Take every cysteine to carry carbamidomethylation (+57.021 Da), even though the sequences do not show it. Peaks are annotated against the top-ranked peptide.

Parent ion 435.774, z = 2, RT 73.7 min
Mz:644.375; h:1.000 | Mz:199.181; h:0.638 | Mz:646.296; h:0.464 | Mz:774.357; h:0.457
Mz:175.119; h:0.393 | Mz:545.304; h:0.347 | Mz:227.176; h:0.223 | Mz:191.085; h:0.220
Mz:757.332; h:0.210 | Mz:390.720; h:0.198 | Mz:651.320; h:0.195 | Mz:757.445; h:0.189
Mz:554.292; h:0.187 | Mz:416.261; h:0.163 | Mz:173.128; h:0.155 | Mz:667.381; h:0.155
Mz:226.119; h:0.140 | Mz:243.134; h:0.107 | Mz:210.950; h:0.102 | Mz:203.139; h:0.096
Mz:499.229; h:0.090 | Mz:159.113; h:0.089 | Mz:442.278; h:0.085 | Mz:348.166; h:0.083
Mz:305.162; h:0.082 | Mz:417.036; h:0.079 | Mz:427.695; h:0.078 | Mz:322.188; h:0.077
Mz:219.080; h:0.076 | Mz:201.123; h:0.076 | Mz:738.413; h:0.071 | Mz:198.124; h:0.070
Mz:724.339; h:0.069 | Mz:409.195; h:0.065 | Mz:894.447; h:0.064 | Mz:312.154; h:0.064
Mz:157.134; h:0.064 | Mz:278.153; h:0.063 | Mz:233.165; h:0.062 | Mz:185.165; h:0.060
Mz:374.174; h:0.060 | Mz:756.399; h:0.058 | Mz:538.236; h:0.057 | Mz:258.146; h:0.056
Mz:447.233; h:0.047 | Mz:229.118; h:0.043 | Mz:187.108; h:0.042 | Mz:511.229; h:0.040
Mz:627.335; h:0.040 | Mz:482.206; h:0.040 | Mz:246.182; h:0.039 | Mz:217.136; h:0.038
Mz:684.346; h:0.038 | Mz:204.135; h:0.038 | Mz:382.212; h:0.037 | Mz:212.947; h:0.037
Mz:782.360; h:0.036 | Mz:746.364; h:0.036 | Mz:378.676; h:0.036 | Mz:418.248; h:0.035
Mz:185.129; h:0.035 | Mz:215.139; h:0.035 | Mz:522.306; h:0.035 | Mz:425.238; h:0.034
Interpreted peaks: 175.12 [y1 +R]; 416.26 [y3 +LQ]; 545.30 [y4 +E]; 644.38 [y5 +V]; 227.18 [b2 +LL]; 199.18 [a2]
What it could be:
#1 LLVELQR (confidence 98%)
Monoisotopic mass: 869.5335 Da
Bond coverage: 4 of 6
Source protein: Probable DNA double-strand break repair Rad50 ATPase (rad50, O67124)
Protein's organism: Aquifex aeolicus
Precursor neutral mass: 869.533 Da
Likely co-fragmented peptide: SMLEMMK, charge 2, m/z 435.20; its peaks: 219.08 [b2]; 278.15 [y2]; 409.20 [y3]; 538.24 [y4]; 651.32 [y5]; 782.36 [y6]

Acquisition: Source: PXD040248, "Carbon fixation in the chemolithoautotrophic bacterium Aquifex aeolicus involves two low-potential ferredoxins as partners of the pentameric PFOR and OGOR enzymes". The sample material stems from Aquifex aeolicus. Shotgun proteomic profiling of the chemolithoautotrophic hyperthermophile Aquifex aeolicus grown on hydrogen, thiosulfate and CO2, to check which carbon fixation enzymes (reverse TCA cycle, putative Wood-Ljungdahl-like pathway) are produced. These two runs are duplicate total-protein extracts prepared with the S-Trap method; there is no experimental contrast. Peptides were generated by digestion with trypsin. Spectra were recorded on Q Exactive using HCD fragmentation.